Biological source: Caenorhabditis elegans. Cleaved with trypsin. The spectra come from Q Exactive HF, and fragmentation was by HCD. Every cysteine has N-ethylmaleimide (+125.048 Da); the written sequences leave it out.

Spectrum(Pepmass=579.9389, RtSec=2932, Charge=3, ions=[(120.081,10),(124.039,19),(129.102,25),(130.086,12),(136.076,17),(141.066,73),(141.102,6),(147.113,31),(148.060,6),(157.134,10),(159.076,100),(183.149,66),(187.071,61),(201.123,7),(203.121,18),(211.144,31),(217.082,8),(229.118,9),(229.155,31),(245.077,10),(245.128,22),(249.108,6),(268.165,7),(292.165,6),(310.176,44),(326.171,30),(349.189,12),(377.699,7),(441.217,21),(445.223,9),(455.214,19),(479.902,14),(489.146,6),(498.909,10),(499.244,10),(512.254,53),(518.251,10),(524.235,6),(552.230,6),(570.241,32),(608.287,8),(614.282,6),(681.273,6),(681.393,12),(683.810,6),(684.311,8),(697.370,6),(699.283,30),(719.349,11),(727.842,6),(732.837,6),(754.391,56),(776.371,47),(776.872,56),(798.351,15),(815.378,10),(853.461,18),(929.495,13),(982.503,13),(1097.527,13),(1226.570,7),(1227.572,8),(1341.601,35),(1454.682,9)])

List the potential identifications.
GEPLDEDEVK[GG]AMYK (confidence 99%)

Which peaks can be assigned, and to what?
129.10 [y1-H2O], 130.09 [y1-NH3], 136.08 [Imm-Y], 147.11 [y1], 159.08 [a2], 183.15 [int. PL-CO], 187.07 [b2], 201.12 [int. LD-CO], 211.14 [int. PL], 217.08 [int. DE-CO], 229.12 [int. LD], 245.08 [int. DE], 292.17 [y2-H2O], 310.18 [y2], 326.17 [int. PLD], 377.70 [y5²⁺], 441.22 [y3], 445.22 [int. K[GG]AM], 455.21 [int. EPLD], 489.15 [int. DEDE], 512.25 [y4], 570.24 [int. PLDED], 608.29 [int. K[GG]AMY], 699.28 [int. PLDEDE], 727.84 [y11²⁺], 754.39 [y5], 776.37 [y12²⁺], 776.87 [y12²⁺ iso1], 853.46 [y6], 982.50 [y7], 1097.53 [y8], 1341.60 [y10], 1454.68 [y11]

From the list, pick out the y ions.
y1, y2, y3, y4, y5, y6, y7, y8, y10, y11 and y12.